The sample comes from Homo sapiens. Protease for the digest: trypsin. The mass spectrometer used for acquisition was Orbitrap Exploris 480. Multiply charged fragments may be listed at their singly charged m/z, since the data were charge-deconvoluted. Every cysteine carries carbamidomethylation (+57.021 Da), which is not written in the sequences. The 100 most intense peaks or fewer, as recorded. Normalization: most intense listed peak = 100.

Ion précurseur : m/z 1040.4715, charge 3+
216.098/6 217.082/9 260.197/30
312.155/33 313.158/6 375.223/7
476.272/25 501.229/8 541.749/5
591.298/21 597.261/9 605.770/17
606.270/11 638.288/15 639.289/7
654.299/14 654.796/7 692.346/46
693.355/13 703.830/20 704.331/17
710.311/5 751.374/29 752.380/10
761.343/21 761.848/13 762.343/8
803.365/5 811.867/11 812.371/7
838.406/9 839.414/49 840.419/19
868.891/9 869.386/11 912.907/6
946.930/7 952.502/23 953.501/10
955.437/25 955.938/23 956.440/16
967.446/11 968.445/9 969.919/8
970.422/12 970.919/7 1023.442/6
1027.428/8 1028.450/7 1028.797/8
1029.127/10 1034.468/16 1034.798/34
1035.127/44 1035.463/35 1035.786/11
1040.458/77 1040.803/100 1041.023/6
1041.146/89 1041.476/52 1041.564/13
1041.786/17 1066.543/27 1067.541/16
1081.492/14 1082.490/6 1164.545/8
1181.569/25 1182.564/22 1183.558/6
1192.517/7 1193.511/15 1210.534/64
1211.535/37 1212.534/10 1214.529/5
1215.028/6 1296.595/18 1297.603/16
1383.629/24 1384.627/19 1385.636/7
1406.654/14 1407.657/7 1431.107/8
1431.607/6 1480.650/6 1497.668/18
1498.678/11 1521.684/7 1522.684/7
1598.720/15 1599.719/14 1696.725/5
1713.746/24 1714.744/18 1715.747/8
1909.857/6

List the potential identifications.
1) N[+0.9840]KEQHLSENEPVDTNSDN[+0.9840]NLFTDTDLK - highly likely
2) NKEQ[+0.9840]HLSENEPVDTNSDN[+0.9840]NLFTDTDLK - less likely
Too few site-determining ions to place the modification firmly.

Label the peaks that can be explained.
260.197: y2 +LK, 375.223: y3 +D, 476.272: y4 +T, 591.298: y5 +D, 692.346: y6 +T, 839.414: y7 +F, 952.502: y8 +L, 1066.543: y9 +N, 1181.569: y10 +N[+0.9840], 1296.595: y11 +D, 1383.629: y12 +S, 1497.668: y13 +N, 1598.720: y14 +T, 1713.746: y15 +D, 1909.857: y17 +PV, 955.437: y17++, 501.229: b4, 638.288: b5 +H, 751.374: b6 +L, 838.406: b7 +S, 967.446: b8 +E, 1081.492: b9 +N, 1210.534: b10 +E, 605.770: b10++, 654.299: b11++ +P, 1406.654: b12 +V, 703.830: b12++, 1521.684: b13 +D, 761.343: b13++, 811.867: b14++ +T, 868.891: b15++ +N, 969.919: b17++ +SD, 1027.428: b18++ +N[+0.9840], 1214.529: b21++ +NLF, 1164.545: y10-NH3, 1480.650: y13-NH3, 1696.725: y15-NH3, 946.930: y17-NH3++, 1192.517: b10-H2O, 1193.511: b10-NH3, 597.261: b10-NH3++, 1034.468: parent-H2O+++, 1034.798: parent-NH3+++, 216.098: int TN, 217.082: int SE, 312.155: int PVD, 313.158: int PVD isotope, 606.270: b10++ isotope, 639.289: b5 isotope, 654.796: b11++ isotope, 693.355: y6 isotope, 704.331: b12++ isotope, 752.380: b6 isotope, 761.848: b13++ isotope, 762.343: b13++ 2nd isotope, 812.371: b14++ isotope, 840.419: y7 isotope, 869.386: b15++ isotope, 953.501: y8 isotope, 955.938: y17++ isotope, 956.440: y17++ 2nd isotope, 968.445: b8 isotope, 970.422: b17++ isotope, 970.919: b17++ 2nd isotope, 1035.127: parent-NH3+++ isotope, 1035.463: parent-NH3+++ 2nd isotope, 1067.541: y9 isotope, 1082.490: b9 isotope, 1182.564: y10 isotope, 1183.558: y10 2nd isotope, 1211.535: b10 isotope, 1212.534: b10 2nd isotope, 1215.028: b21++ isotope, 1297.603: y11 isotope, 1384.627: y12 isotope, 1385.636: y12 2nd isotope, 1407.657: b12 isotope, 1498.678: y13 isotope, 1522.684: b13 isotope, 1599.719: y14 isotope, 1714.744: y15 isotope, 1715.747: y15 2nd isotope

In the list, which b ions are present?
b4, b5, b6, b7, b8, b9, b10, b11, b12, b13, b14, b15, b17, b18 and b21.

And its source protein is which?
Nibrin (NBN, O60934), residues 503 to 529.